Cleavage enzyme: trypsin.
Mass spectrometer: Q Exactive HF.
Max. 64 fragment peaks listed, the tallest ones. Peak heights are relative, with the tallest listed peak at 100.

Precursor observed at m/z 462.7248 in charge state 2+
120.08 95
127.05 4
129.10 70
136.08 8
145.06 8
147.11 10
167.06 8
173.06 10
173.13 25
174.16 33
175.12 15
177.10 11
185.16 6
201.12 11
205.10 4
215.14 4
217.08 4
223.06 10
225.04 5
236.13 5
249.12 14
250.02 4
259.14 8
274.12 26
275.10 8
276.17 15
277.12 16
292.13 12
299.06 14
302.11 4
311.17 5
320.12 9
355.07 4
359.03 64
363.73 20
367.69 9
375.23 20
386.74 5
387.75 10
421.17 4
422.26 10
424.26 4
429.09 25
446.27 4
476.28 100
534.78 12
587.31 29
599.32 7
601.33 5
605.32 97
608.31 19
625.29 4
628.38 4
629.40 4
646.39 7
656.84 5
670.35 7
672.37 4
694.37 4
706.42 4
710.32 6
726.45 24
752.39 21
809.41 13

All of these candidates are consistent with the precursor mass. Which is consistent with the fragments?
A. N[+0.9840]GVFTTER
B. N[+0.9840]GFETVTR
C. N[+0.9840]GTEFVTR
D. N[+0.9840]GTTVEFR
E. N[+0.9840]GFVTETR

Pick B, N[+0.9840]GFETVTR. Matched b and y ion counts: 4 for A, 9 for B, 6 for C, 4 for D and 7 for E.

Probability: 99%
Peak annotations:
  120.08 imm. F
  145.06 a2
  173.06 b2
  173.13 internal TV-28
  175.12 y1
  177.10 internal GF-28
  201.12 internal TV
  205.10 internal GF
  249.12 internal FE-28
  259.14 y2-17
  276.17 y2
  277.12 internal FE
  292.13 a3
  302.11 b3-18
  320.12 b3
  367.69 y6-18(2+)
  375.23 y3
  476.28 y4
  587.31 y5-18
  605.32 y5
  752.39 y6
  809.41 y7